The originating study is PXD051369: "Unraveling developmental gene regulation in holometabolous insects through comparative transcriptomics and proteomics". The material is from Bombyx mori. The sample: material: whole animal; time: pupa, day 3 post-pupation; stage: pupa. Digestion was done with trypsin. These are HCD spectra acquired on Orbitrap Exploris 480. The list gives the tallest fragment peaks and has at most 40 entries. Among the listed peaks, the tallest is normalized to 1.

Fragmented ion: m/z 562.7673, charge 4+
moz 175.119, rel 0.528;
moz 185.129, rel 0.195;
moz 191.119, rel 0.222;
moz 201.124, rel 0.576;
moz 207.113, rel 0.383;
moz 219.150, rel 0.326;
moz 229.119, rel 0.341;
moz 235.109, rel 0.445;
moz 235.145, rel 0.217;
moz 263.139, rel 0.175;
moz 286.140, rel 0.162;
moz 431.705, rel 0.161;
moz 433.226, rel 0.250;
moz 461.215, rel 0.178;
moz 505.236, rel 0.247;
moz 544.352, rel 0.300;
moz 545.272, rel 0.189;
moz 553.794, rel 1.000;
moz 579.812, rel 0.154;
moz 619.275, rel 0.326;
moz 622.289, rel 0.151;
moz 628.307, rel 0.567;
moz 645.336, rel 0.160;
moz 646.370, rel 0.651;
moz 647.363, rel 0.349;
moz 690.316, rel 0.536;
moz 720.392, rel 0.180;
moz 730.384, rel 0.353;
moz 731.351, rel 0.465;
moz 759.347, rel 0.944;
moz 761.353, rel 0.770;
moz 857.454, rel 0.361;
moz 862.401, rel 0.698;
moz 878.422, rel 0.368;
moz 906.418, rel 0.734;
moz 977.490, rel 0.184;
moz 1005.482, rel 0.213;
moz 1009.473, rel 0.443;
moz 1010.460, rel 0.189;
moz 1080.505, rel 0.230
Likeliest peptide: ERIN[Deamidated]GGMFVYAFTAAC[Carbamidomethyl]FHR
Assignment confidence: 90%
Mods: deamidation on N4 and carbamidomethylation on C16
Molecular formula: C101H146N28O27S2
Bonds covered: 11 of 18
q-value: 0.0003
Peak identities: b7 759.347, y6 761.353, b8 906.418, y7 862.401, int IN[Deamidated]-CO 201.124, b6 628.307, y5 690.316, y1 175.119, a7 731.351, int YA 235.109, y8 1009.473, int YA-CO 207.113, a8 878.422, int IN[Deamidated] 229.119, y4 619.275, y8++ 505.236, y9 1080.505, b3-H2O++ 191.119, int VY-CO 235.145, b9 1005.482, a9 977.490, int VY 263.139, int IN[Deamidated]G 286.140, y7++ 431.705, y10++ 622.289